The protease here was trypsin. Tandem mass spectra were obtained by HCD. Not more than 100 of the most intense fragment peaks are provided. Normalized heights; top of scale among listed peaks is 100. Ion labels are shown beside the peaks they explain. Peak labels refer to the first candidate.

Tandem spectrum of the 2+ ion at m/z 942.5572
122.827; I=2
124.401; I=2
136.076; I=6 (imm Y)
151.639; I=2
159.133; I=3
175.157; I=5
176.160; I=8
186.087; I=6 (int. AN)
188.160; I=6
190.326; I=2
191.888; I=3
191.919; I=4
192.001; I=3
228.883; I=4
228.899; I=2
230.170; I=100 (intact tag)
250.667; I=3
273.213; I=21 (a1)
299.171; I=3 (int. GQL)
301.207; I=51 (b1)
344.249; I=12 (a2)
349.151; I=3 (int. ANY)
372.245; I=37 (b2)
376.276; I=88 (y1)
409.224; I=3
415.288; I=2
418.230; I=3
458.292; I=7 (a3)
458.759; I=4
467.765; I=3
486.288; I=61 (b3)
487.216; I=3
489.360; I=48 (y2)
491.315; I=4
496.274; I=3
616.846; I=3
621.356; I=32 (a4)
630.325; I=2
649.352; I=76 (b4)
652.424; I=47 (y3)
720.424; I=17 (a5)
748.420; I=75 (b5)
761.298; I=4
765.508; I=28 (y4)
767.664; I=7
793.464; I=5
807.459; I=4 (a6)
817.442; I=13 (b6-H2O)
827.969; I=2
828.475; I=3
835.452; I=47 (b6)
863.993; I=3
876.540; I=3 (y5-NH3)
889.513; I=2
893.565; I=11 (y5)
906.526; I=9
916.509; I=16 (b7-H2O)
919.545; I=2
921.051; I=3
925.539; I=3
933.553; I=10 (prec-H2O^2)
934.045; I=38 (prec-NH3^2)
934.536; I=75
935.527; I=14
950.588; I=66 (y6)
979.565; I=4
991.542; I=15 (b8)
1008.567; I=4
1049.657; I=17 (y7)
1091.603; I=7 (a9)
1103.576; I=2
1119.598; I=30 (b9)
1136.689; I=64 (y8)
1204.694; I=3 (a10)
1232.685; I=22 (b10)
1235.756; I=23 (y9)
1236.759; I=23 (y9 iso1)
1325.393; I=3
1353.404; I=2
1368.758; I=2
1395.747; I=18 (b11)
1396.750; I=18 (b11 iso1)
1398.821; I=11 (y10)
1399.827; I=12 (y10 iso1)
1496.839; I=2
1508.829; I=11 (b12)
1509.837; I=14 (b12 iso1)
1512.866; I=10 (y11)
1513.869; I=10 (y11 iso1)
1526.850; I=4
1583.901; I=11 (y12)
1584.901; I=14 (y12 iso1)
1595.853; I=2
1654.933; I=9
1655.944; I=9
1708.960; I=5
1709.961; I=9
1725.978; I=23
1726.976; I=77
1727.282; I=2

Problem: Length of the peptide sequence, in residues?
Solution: 13 residues long.

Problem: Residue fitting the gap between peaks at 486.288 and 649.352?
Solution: Taking the difference yields 163.064, in agreement with tyrosine (Y), residue mass 163.063.

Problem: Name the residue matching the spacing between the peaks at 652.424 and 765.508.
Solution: Here the gap is 113.084, a match for leucine or isoleucine (L/I) with its residue mass of 113.084.

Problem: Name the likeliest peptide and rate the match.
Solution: (tmt)-AANYVSVGQLYLK(tmt)
Match confidence: 0.99
Other candidates: n/a

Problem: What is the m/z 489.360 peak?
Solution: What appears at m/z 489.360 is y2, namely the last 2 residues (LK), charge 1+.

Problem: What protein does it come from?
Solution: Probable phosphoketolase (BWR10_00975, A0A5P5Z944), residues 25 to 37; the same sequence is also encoded elsewhere (other genes: 3).

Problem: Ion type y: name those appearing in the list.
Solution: y1, y2, y3, y4, y5, y6, y7, y8, y9, y10, y11 and y12.

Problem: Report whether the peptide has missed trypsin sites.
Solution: None present.